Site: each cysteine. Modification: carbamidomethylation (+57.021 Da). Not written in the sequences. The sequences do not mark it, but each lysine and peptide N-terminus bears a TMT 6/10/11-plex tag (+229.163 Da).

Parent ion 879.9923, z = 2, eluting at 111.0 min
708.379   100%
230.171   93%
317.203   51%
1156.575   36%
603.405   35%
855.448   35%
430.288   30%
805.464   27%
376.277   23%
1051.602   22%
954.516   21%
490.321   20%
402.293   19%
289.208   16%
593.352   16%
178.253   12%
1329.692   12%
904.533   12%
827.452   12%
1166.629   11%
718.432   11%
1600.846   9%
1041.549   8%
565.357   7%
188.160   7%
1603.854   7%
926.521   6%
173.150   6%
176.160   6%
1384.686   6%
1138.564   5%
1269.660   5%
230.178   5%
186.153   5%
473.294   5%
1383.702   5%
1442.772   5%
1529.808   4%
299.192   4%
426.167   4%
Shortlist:
* SIYDFVSDLNK, 99%
PTMs: only the fixed ones
Formula: C75[13C]8H129N15[15N]2O24
Precursor mass error: +5.4 ppm
Explained intensity: 90%
Cleavages seen: 10 of 10
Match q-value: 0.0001
From protein: Flagellar hook-associated protein 2 (Dhaf_4166, B8FTT2)
Location: 157-167
Taxon: Desulfitobacterium hafniense
Neutral mass: 1757.970 Da
Ions assigned: b4 708.379, cleaved tag 230.171, b1 317.203, b8 1156.575, y3 603.405, b5 855.448, b2 430.288, y5 805.464, y1 376.277, y7 1051.602, b6 954.516, y2 490.321, a2 402.293, a1 289.208, b3 593.352, y9 1329.692, y6 904.533, a5 827.452, y8 1166.629, y4 718.432, b7 1041.549, a3 565.357, a6 926.521, b8-H2O 1138.564, b9 1269.660, y2-NH3 473.294, b10 1383.702, y10 1442.772, YDF internal 426.167

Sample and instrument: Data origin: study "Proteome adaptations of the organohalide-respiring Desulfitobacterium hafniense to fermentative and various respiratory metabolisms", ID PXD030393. The origin of the sample is Desulfitobacterium hafniense DCB-2. Conditions of this sample: strain: DCB-2; material: cells; extract: OFF-Gel peptide fraction; fraction: 01. Proteolysis: trypsin. The fragmentation method was HCD, and the measurements were made on Orbitrap Fusion Lumos.